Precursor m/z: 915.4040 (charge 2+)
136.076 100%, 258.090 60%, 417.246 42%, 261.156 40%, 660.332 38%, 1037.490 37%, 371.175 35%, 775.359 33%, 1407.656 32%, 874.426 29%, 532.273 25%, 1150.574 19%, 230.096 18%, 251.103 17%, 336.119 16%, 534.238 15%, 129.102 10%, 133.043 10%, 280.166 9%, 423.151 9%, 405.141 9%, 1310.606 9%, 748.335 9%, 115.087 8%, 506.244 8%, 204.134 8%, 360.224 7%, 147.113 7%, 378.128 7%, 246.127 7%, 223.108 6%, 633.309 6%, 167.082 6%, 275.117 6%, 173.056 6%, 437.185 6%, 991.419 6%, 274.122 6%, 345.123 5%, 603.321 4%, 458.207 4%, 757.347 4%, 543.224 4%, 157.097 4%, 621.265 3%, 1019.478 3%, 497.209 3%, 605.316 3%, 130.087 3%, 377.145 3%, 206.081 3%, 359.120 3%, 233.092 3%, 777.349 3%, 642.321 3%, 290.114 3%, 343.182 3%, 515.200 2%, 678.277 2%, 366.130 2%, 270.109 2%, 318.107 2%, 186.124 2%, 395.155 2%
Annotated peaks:
129.102,y1-H2O+
130.087,y1-NH3+
133.043,imm. C(cam)
136.076,imm. Y
147.113,y1+
157.097,int GV
173.056,b2+
186.124,y2-H2O+
204.134,y2+
223.108,int YS-CO
230.096,int PC[+57.0215]-CO
233.092,int YS-H2O
246.127,int C[+57.0215]L-CO
251.103,int YS
258.090,int PC[+57.0215]
261.156,y3+
274.122,int C[+57.0215]L
318.107,b3-H2O+
336.119,b3+
345.123,int SPC[+57.0215]
359.120,int DGAN[+0.9840]
360.224,y4+
366.130,int DYS
371.175,int PC[+57.0215]L
395.155,a4+
405.141,b4-H2O+
417.246,y5+
423.151,b4+
437.185,int C[+57.0215]LY
458.207,int SPC[+57.0215]L
532.273,y6+
534.238,int PC[+57.0215]LY
633.309,int PC[+57.0215]LYV
660.332,y8+
748.335,int PC[+57.0215]LYVD
757.347,y9-H2O+
775.359,y9+
874.426,y10+
1019.478,y11-H2O+
1037.490,y11+
1150.574,y12+
1310.606,y13+
1407.656,y14+
Peptide matches:
1) GDYSPC[+57.0215]LYVDGAN[+0.9840]GVGGK (99%)
Modifications: carbamidomethylation on C6 and deamidation on N13
Formula: C78H116N20O29S
Monoisotopic mass: 1828.7938 Da
Share of listed intensity explained: 89%
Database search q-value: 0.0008
Measured neutral mass: 1828.793 Da

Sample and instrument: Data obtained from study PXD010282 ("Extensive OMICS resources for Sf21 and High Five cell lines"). Species in the dataset: Spodoptera frugiperda and Trichoplusia ni. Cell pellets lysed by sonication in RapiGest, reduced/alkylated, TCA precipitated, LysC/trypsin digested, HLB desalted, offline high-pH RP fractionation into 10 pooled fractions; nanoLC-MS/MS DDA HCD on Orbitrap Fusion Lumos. Sample details: strain: Sf21; material: cells; extract: tryptic peptides, high pH reversed-phase prefractionated; method: MaxQuant Andromeda peak list, HCD FTMS. The protein sample was treated with trypsin for digestion. Fragment m/z values are singly charged equivalents where a charge could be assigned, and as recorded otherwise.